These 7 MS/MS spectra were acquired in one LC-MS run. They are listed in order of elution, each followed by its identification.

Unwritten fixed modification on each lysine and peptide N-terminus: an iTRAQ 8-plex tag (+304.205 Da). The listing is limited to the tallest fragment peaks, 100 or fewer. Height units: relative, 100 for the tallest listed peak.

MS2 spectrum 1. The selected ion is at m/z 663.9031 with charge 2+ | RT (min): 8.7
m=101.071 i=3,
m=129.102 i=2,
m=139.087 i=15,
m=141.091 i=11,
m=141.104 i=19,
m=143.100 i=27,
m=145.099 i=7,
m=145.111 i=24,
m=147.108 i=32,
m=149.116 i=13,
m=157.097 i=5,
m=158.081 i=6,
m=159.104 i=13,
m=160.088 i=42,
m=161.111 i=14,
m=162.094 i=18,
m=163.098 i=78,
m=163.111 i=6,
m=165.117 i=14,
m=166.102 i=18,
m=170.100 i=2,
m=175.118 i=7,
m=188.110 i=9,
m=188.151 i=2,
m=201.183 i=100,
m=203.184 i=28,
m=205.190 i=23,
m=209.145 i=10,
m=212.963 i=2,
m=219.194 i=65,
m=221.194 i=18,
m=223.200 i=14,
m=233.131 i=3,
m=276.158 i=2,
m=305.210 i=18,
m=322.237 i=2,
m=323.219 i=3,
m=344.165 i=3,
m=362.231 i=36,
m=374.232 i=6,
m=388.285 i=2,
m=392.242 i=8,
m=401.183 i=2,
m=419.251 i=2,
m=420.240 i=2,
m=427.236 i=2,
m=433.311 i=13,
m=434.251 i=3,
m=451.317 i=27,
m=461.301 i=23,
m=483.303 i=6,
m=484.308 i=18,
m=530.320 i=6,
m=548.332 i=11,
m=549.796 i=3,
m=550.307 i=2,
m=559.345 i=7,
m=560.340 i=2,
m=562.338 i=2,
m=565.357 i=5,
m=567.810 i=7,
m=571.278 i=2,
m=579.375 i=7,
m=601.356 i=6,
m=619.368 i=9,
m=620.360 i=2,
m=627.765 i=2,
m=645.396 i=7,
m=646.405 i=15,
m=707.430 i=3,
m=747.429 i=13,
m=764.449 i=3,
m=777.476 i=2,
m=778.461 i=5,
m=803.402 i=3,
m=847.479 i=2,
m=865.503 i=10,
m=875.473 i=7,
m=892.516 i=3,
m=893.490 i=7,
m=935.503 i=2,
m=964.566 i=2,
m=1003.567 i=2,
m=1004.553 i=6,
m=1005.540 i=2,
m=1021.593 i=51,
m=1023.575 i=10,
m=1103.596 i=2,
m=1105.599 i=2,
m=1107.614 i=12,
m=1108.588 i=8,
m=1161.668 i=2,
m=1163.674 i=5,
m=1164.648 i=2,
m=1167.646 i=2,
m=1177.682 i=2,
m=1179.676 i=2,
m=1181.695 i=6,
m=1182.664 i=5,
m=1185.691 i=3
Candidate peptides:
1. GVSAQQK as its M+1 isotope [99%]
Molecular formula: C43[13C]14H100N16[15N]2O17
Monoisotopic mass: 1324.7924 Da
Measured neutral mass: 1325.792 Da (M+1 peak)
What each peak is:
| m/z | ion |
|---|---|
| 101.071 | Q immonium |
| 305.210 | cleaved tag |
| 362.231 | b1 |
| 433.311 | a2 |
| 451.317 | y1 |
| 461.301 | b2 |
| 530.320 | b3-H2O |
| 548.332 | b3 |
| 579.375 | y2 |
| 601.356 | b4-H2O |
| 619.368 | b4 |
| 707.430 | y3 |
| 747.429 | b5 |
| 778.461 | y4 |
| 847.479 | y5-H2O |
| 865.503 | y5 |
| 875.473 | b6 |
| 964.566 | y6 |

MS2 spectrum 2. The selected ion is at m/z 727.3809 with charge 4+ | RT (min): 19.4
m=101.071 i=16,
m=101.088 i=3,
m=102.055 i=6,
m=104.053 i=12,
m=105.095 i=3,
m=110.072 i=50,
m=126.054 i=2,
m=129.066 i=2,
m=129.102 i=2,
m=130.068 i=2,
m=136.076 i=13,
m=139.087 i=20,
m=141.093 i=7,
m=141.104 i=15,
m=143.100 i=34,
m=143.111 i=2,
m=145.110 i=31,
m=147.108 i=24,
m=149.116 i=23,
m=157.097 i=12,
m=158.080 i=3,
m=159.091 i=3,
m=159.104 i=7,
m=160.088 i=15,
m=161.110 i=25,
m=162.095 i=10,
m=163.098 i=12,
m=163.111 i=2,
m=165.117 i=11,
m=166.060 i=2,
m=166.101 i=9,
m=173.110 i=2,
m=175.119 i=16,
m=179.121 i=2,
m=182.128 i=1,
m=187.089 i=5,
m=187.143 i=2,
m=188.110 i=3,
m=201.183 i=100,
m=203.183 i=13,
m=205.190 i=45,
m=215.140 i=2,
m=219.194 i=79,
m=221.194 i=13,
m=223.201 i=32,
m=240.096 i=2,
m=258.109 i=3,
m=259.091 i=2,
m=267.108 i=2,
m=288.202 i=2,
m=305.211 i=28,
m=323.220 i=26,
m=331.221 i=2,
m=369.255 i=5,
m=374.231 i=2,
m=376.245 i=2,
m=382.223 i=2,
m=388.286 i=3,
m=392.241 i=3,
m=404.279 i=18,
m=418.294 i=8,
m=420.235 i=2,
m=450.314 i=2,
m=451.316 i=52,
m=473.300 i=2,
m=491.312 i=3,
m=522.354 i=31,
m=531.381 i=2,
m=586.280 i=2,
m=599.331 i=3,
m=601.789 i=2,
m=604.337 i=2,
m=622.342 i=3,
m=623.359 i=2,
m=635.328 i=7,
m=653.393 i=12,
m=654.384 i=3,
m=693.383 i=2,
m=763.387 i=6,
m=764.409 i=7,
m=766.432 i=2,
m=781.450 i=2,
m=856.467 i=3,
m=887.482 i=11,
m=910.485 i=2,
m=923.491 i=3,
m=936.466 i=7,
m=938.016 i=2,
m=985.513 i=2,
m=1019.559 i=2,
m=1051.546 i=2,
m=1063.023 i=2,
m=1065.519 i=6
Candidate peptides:
1. VSMAQDEHPRPQTTLEQMAK as its M+1 isotope [95%]
Molecular formula: C109[13C]14H205N35[15N]2O39S2
Monoisotopic mass: 2904.5047 Da
Measured neutral mass: 2905.494 Da (M+1 peak)
What each peak is:
| m/z | ion |
|---|---|
| 101.071 | Q immonium |
| 102.055 | E immonium |
| 104.053 | M immonium |
| 110.072 | H immonium |
| 305.211 | cleaved tag |
| 404.279 | b1 |
| 451.316 | y1 |
| 473.300 | b2-H2O |
| 491.312 | b2 |
| 522.354 | y2 |
| 601.789 | b8²⁺ |
| 604.337 | b3-H2O |
| 622.342 | b3 |
| 653.393 | y3 |
| 693.383 | b4 |
| 764.409 | y4-NH3 |
| 781.450 | y4 |
| 910.485 | y5 |
| 936.466 | b6 |
| 985.513 | y14²⁺ |
| 1063.023 | b16²⁺ |
| 1065.519 | b7 |

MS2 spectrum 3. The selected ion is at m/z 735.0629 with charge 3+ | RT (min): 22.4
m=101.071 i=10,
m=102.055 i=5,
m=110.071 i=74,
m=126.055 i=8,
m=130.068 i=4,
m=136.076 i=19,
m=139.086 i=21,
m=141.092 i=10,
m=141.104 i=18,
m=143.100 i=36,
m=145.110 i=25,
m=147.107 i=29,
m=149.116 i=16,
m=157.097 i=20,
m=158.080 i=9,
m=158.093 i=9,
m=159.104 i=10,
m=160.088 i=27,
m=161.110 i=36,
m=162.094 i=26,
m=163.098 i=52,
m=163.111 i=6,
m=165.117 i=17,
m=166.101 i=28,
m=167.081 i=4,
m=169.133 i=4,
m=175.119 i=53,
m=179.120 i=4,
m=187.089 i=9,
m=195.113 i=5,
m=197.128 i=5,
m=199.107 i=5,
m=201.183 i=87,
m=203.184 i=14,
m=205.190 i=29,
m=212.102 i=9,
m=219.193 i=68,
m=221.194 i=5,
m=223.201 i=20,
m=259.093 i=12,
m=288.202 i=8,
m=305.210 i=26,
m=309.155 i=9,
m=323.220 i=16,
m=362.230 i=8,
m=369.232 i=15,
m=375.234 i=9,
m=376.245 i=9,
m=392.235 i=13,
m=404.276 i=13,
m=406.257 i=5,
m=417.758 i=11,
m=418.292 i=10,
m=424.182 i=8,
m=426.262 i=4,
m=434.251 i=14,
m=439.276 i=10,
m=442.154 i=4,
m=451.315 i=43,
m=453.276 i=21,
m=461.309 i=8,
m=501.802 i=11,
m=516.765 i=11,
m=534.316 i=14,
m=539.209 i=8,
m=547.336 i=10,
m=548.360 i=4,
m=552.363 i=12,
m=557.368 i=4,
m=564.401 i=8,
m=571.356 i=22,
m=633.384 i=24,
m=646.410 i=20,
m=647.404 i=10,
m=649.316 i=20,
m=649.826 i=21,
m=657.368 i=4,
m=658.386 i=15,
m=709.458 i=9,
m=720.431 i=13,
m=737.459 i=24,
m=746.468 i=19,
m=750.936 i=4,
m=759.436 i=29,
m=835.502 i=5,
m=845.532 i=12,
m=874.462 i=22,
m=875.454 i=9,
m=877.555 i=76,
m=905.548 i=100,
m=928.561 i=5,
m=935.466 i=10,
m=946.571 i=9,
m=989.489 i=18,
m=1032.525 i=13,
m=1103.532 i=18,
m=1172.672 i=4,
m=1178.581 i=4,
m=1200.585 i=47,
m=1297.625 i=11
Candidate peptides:
1. RLYPAPPNDDTSPVSLR as its M+1 isotope [99%]
Molecular formula: C90[13C]7H156N27[15N]O30
Monoisotopic mass: 2201.1747 Da
Source protein: Transketolase (A0A3Q1EX22)
Protein's organism: Acanthochromis polyacanthus
Measured neutral mass: 2202.167 Da (M+1 peak)
What each peak is:
| m/z | ion |
|---|---|
| 136.076 | Y immonium |
| 158.093 | y1-NH3 |
| 175.119 | y1 |
| 288.202 | y2 |
| 305.210 | cleaved tag |
| 309.155 | internal PPN |
| 369.232 | b3²⁺ |
| 375.234 | y3 |
| 417.758 | b4²⁺ |
| 424.182 | internal PPND |
| 442.154 | internal PNDD |
| 453.276 | b5²⁺ |
| 461.309 | b1 |
| 501.802 | b6²⁺ |
| 539.209 | internal PPNDD |
| 557.368 | b2-NH3 |
| 571.356 | y5 |
| 649.316 | y12²⁺ |
| 658.386 | y6 |
| 709.458 | a3 |
| 720.431 | b3-NH3 |
| 737.459 | b3 |
| 759.436 | y7 |
| 874.462 | y8 |
| 877.555 | a5 |
| 905.548 | b5 |
| 989.489 | y9 |
| 1103.532 | y10 |
| 1200.585 | y11 |
| 1297.625 | y12 |

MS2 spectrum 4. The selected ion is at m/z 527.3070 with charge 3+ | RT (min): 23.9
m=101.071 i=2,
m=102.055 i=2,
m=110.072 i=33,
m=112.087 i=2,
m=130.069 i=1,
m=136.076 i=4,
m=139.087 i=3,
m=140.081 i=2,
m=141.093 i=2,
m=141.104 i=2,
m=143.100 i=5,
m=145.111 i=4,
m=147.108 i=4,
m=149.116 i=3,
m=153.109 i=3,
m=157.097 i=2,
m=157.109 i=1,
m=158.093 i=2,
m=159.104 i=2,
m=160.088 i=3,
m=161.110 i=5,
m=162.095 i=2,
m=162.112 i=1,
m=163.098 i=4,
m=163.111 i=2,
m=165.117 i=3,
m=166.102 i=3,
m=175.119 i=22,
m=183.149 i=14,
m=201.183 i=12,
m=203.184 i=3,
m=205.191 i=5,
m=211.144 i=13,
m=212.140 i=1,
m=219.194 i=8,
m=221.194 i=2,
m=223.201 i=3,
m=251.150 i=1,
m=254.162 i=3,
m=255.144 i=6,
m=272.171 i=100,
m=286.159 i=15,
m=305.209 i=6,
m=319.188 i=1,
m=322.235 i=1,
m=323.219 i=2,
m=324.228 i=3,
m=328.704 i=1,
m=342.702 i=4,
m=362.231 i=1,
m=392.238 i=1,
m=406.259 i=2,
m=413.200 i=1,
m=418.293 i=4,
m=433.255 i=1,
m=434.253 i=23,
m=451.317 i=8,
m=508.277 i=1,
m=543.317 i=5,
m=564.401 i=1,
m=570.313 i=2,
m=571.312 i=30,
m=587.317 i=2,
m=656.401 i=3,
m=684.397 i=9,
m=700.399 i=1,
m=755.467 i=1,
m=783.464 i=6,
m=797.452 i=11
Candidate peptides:
1. EHLVPLLSDPR [99%]
Molecular formula: C64[13C]7H118N19[15N]O20
Monoisotopic mass: 1578.9036 Da
Source protein: Neural cell adhesion molecule L1.1-like (A0A3Q1ENK4)
Protein's organism: Acanthochromis polyacanthus
Measured neutral mass: 1578.899 Da
Termini: one end was not made by the enzyme
What each peak is:
| m/z | ion |
|---|---|
| 102.055 | E immonium |
| 110.072 | H immonium |
| 112.087 | R-NH3 immonium |
| 157.109 | y1-H2O |
| 158.093 | y1-NH3 |
| 175.119 | y1 |
| 183.149 | internal PL-CO |
| 211.144 | internal PL |
| 251.150 | internal HL |
| 254.162 | y2-H2O |
| 255.144 | y2-NH3 |
| 272.171 | y2 |
| 286.159 | b2²⁺ |
| 324.228 | internal PLL |
| 342.702 | b3²⁺ |
| 392.238 | b4²⁺ |
| 406.259 | a1 |
| 413.200 | internal LSDP |
| 434.253 | b1 |
| 543.317 | a2 |
| 571.312 | b2 |
| 587.317 | y5 |
| 656.401 | a3 |
| 684.397 | b3 |
| 700.399 | y6 |
| 755.467 | a4 |
| 783.464 | b4 |
| 797.452 | y7 |

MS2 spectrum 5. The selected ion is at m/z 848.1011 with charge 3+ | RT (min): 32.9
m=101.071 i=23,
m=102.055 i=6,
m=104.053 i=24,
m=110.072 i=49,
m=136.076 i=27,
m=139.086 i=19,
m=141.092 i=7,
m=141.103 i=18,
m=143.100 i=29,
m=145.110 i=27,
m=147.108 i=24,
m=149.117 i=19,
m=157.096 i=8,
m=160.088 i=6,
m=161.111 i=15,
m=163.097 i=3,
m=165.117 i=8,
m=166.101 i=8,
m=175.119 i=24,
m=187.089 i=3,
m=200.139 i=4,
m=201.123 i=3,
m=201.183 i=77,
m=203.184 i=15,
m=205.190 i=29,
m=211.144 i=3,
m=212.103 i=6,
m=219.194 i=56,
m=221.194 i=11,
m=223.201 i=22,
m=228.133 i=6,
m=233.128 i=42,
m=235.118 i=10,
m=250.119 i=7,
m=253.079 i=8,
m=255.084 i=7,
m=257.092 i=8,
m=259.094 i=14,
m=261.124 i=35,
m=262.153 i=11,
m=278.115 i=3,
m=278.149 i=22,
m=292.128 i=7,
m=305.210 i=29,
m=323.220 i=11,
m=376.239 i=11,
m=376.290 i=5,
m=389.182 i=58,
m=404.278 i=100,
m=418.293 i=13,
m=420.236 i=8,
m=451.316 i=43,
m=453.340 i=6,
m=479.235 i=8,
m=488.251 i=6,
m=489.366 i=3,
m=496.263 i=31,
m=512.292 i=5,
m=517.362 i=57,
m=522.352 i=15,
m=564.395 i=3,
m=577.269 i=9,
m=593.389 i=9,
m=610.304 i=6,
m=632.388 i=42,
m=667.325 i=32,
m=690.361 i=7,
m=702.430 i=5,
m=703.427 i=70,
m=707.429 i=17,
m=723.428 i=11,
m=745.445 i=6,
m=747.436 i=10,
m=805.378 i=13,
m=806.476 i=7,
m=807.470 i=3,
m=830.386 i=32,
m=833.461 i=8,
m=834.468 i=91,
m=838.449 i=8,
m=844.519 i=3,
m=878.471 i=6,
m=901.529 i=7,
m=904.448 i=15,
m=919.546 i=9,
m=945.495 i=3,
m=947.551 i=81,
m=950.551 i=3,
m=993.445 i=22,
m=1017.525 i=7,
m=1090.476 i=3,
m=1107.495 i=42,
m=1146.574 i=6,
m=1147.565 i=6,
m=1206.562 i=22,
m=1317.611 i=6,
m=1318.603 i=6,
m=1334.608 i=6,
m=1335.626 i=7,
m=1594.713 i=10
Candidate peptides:
1. VLDAMLPYQVNYYGNPHSR as its M+1 isotope [99%]
Molecular formula: C108[13C]7H173N30[15N]O32S
Monoisotopic mass: 2540.2789 Da
Source protein: Cysteine desulfurase (A0A3Q1FUM7)
Protein's organism: Acanthochromis polyacanthus
Measured neutral mass: 2541.281 Da (M+1 peak)
What each peak is:
| m/z | ion |
|---|---|
| 101.071 | Q immonium |
| 104.053 | M immonium |
| 110.072 | H immonium |
| 136.076 | Y immonium |
| 175.119 | y1 |
| 200.139 | internal QV-CO |
| 211.144 | internal LP |
| 212.103 | internal NP |
| 228.133 | internal QV |
| 233.128 | internal PY-CO |
| 235.118 | internal PH |
| 261.124 | internal PY |
| 262.153 | y2 |
| 292.128 | internal YQ |
| 305.210 | cleaved tag |
| 376.290 | a1 |
| 389.182 | internal PYQ |
| 404.278 | b1 |
| 479.235 | y4-NH3 |
| 488.251 | internal PYQV |
| 489.366 | a2 |
| 496.263 | y4 |
| 517.362 | b2 |
| 610.304 | y5 |
| 632.388 | b3 |
| 667.325 | y6 |
| 703.427 | b4 |
| 806.476 | a5 |
| 830.386 | y7 |
| 834.468 | b5 |
| 947.551 | b6 |
| 993.445 | y8 |
| 1090.476 | y9-NH3 |
| 1107.495 | y9 |
| 1206.562 | y10 |
| 1317.611 | y11-NH3 |
| 1318.603 | y11-NH3 iso1 |
| 1334.608 | y11 |
| 1594.713 | y13 |

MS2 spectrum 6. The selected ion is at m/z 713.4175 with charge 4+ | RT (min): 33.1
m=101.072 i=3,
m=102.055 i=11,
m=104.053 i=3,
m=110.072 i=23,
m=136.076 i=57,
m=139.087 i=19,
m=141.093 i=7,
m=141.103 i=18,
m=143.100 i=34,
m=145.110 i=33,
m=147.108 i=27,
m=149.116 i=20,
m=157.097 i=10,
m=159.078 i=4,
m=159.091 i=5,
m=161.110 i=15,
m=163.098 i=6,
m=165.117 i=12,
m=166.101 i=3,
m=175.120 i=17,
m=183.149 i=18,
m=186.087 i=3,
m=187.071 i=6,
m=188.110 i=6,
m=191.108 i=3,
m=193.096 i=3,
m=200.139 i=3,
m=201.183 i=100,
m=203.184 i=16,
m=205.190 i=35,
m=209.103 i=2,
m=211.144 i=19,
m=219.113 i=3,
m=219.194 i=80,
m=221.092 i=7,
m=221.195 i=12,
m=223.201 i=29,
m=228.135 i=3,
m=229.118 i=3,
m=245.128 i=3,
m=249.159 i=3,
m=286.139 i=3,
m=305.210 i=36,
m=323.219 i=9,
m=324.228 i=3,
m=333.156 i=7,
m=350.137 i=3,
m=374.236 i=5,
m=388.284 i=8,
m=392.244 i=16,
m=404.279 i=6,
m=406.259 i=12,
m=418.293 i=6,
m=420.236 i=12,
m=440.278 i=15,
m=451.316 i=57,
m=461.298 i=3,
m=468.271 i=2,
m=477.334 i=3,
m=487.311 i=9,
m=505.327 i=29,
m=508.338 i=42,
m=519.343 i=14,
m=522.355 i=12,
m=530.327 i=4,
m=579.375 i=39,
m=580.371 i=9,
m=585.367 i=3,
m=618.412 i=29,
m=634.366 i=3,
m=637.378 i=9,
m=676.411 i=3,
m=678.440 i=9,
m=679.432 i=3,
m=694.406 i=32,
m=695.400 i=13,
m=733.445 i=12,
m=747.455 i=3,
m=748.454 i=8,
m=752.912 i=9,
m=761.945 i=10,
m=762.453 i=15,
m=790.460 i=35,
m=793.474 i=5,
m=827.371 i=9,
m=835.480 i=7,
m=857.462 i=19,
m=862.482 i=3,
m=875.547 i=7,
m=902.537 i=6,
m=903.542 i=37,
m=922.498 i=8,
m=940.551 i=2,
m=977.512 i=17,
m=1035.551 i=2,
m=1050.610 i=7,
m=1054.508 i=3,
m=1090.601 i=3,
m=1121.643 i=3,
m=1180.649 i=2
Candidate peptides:
1. TIVEDDLKFPLIYGEGK as its M+1 isotope [99%]
Molecular formula: C111[13C]21H213N28[15N]3O37
Monoisotopic mass: 2848.6354 Da
Source protein: Protein phosphatase, Mg2+/Mn2+ dependent, 1J (A0A3Q1EKW1)
Protein's organism: Acanthochromis polyacanthus
Measured neutral mass: 2849.641 Da (M+1 peak)
What each peak is:
| m/z | ion |
|---|---|
| 102.055 | E immonium |
| 136.076 | Y immonium |
| 305.210 | cleaved tag |
| 324.228 | internal PLI |
| 350.137 | internal YGE |
| 406.259 | b1 |
| 420.236 | y5-H2O²⁺ |
| 451.316 | y1 |
| 508.338 | y2 |
| 519.343 | b2 |
| 618.412 | b3 |
| 637.378 | y3 |
| 694.406 | y4 |
| 747.455 | b4 |
| 748.454 | b4 iso1 |
| 761.945 | b8²⁺ |
| 762.453 | b8²⁺ iso1 |
| 835.480 | b9²⁺ |
| 857.462 | y5 |
| 862.482 | b5 |
| 940.551 | b11²⁺ |
| 977.512 | b6 |
| 1090.601 | b7 |

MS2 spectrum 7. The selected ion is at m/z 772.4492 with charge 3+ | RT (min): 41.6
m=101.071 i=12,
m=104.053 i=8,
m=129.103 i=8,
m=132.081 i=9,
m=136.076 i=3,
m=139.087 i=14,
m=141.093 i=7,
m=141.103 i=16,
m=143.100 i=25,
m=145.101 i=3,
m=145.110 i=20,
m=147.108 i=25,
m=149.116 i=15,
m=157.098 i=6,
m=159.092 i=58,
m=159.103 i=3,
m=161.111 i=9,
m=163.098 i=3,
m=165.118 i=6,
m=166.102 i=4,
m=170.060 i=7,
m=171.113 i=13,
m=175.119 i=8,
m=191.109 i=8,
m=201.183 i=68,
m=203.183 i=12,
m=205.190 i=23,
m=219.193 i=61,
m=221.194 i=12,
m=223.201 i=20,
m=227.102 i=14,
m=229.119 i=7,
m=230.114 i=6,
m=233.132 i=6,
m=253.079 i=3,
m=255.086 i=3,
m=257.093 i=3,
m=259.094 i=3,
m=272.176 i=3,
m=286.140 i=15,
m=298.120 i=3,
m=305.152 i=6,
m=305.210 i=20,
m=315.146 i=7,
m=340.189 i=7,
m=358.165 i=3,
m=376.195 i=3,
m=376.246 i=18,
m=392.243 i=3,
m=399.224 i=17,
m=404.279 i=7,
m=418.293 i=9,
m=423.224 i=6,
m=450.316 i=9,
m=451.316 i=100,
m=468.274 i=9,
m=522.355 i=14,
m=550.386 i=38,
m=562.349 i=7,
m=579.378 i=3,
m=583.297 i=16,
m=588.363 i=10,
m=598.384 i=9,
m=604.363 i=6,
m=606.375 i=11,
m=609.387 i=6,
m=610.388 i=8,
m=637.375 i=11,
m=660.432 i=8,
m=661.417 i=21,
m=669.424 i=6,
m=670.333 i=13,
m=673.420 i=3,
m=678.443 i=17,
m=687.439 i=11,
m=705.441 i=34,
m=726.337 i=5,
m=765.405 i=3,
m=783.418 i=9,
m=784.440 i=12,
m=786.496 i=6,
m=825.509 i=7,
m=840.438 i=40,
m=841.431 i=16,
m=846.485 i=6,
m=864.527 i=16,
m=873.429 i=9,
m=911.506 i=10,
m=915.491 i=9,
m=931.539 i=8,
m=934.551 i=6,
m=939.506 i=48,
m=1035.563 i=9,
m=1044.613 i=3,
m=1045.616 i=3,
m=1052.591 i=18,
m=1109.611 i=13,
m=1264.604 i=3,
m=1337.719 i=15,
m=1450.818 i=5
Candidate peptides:
1. YDSIGVIGLDLWQVK as its M+1 isotope [99%]
Molecular formula: C94[13C]14H172N24[15N]2O29
Monoisotopic mass: 2313.3194 Da
Source protein: Calreticulin (A0A3Q1GRK9)
Protein's organism: Acanthochromis polyacanthus
Measured neutral mass: 2314.326 Da (M+1 peak)
What each peak is:
| m/z | ion |
|---|---|
| 101.071 | Q immonium |
| 136.076 | Y immonium |
| 159.092 | W immonium |
| 286.140 | internal GLD |
| 305.210 | cleaved tag |
| 399.224 | internal IGLD |
| 451.316 | y1 |
| 468.274 | b1 |
| 550.386 | y2 |
| 583.297 | b2 |
| 660.432 | y3-H2O |
| 661.417 | y3-NH3 |
| 670.333 | b3 |
| 678.443 | y3 |
| 765.405 | b4-H2O |
| 783.418 | b4 |
| 840.438 | b5 |
| 864.527 | y4 |
| 911.506 | a6 |
| 939.506 | b6 |
| 1052.591 | b7 |
| 1109.611 | b8 |
| 1337.719 | b10 |
| 1450.818 | b11 |

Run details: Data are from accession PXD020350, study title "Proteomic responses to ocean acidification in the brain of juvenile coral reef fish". The biological material was derived from Acanthochromis polyacanthus. Sample details: material: whole brain; time: juvenile, 5 weeks old; extract: protein, tryptic peptides, SCX fractionated; mixed channels: control and elevated CO2 (short-term, long-term, inter-generational) for sensitive and tolerant parental phenotypes. Protein digestion was performed with trypsin. MS used: Q Exactive HF.